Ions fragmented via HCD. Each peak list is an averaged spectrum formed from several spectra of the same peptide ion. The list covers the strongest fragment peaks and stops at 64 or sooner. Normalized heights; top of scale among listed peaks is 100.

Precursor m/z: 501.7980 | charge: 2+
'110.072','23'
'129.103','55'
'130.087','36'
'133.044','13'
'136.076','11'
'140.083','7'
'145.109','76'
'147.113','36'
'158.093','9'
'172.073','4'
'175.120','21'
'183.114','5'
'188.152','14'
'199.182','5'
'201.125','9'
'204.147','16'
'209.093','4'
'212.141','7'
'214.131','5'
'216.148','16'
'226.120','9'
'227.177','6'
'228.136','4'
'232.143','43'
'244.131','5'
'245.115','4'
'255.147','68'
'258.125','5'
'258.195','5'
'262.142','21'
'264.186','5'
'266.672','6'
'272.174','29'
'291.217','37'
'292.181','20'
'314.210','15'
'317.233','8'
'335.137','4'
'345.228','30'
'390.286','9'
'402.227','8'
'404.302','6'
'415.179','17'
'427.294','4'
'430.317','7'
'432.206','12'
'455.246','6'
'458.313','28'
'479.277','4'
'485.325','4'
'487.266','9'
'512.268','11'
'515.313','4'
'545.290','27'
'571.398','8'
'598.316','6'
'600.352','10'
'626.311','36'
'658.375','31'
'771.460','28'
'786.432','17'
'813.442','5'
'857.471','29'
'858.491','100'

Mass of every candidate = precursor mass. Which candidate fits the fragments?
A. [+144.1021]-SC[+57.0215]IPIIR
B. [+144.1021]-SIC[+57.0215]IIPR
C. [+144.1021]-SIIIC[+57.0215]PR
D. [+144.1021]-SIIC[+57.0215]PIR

Candidate C, [+144.1021]-SIIIC[+57.0215]PR. Number of matched b and y ions: 3 for A, 6 for B, 10 for C and 7 for D.

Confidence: secure
Matched peaks:
imm(C(cam)): 133.044
tag ion: 145.109
y1-NH3: 158.093
y1: 175.120
a1: 204.147
b1: 232.143
y2-NH3: 255.147
y2: 272.174
a2: 317.233
b2: 345.228
y3-NH3: 415.179
a3: 430.317
y3: 432.206
b3: 458.313
y4: 545.290
b4: 571.398
y5: 658.375
y6: 771.460